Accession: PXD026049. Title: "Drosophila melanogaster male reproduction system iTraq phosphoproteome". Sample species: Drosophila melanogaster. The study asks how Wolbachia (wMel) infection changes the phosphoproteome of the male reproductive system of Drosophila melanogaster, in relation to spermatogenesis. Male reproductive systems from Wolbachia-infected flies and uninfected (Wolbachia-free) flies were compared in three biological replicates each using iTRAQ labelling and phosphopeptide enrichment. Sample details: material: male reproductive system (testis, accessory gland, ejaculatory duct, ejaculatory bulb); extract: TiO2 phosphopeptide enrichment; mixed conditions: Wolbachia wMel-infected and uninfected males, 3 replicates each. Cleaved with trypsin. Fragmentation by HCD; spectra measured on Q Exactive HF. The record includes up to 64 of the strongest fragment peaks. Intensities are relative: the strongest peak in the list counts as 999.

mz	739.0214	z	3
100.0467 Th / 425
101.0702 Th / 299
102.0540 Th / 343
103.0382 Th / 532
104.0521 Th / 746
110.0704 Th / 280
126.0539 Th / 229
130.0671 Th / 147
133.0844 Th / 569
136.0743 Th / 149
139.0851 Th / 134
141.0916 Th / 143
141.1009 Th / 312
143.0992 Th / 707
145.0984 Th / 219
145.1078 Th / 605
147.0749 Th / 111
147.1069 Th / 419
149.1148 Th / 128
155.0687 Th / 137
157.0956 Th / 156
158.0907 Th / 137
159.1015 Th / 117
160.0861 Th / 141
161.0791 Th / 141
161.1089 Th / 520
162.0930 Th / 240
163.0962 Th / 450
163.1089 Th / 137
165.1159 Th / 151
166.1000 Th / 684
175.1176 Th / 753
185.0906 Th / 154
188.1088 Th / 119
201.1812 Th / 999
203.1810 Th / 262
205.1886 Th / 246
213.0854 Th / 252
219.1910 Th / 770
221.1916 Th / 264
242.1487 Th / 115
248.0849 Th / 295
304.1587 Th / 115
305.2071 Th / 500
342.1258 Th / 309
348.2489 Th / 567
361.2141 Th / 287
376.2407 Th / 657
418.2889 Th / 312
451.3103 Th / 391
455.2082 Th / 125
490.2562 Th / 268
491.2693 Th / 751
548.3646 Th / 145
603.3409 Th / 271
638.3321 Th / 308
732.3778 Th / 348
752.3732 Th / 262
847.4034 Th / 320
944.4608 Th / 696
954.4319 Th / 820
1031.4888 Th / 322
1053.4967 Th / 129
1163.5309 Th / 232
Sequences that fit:
* [iTRAQ8plex]-ADFNSDVMSPDEIESVR (0.99)
Theoretical neutral mass: 2214.0417 Da; Matched intensity: 41%; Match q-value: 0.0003; Neutral mass: 2214.042 Da; Stretches of unproven order: S5-D6, S15-V16
Ion assignments:
100.0467 Th / 425 "n/a"
101.0702 Th / 299 "n/a"
102.0540 Th / 343 "immonium E"
103.0382 Th / 532 "n/a"
104.0521 Th / 746 "immonium M"
110.0704 Th / 280 "n/a"
126.0539 Th / 229 "n/a"
130.0671 Th / 147 "n/a"
133.0844 Th / 569 "n/a"
136.0743 Th / 149 "n/a"
139.0851 Th / 134 "n/a"
141.0916 Th / 143 "n/a"
141.1009 Th / 312 "n/a"
143.0992 Th / 707 "n/a"
145.0984 Th / 219 "n/a"
145.1078 Th / 605 "n/a"
147.0749 Th / 111 "n/a"
147.1069 Th / 419 "n/a"
149.1148 Th / 128 "n/a"
155.0687 Th / 137 "n/a"
157.0956 Th / 156 "n/a"
158.0907 Th / 137 "y1-NH3"
159.1015 Th / 117 "n/a"
160.0861 Th / 141 "n/a"
161.0791 Th / 141 "n/a"
161.1089 Th / 520 "n/a"
162.0930 Th / 240 "n/a"
163.0962 Th / 450 "n/a"
163.1089 Th / 137 "n/a"
165.1159 Th / 151 "n/a"
166.1000 Th / 684 "n/a"
175.1176 Th / 753 "y1"
185.0906 Th / 154 "n/a"
188.1088 Th / 119 "n/a"
201.1812 Th / 999 "n/a"
203.1810 Th / 262 "n/a"
205.1886 Th / 246 "n/a"
213.0854 Th / 252 "n/a"
219.1910 Th / 770 "n/a"
221.1916 Th / 264 "n/a"
242.1487 Th / 115 "n/a"
248.0849 Th / 295 "n/a"
304.1587 Th / 115 "n/a"
305.2071 Th / 500 "whole tag"
342.1258 Th / 309 "PDE internal"
348.2489 Th / 567 "a1"
361.2141 Th / 287 "y3"
376.2407 Th / 657 "b1"
418.2889 Th / 312 "n/a"
451.3103 Th / 391 "n/a"
455.2082 Th / 125 "PDEI internal"
490.2562 Th / 268 "y4"
491.2693 Th / 751 "b2"
548.3646 Th / 145 "n/a"
603.3409 Th / 271 "y5"
638.3321 Th / 308 "b3"
732.3778 Th / 348 "y6"
752.3732 Th / 262 "b4"
847.4034 Th / 320 "y7"
944.4608 Th / 696 "y8"
954.4319 Th / 820 "b6"
1031.4888 Th / 322 "y9"
1053.4967 Th / 129 "b7"
1163.5309 Th / 232 "n/a"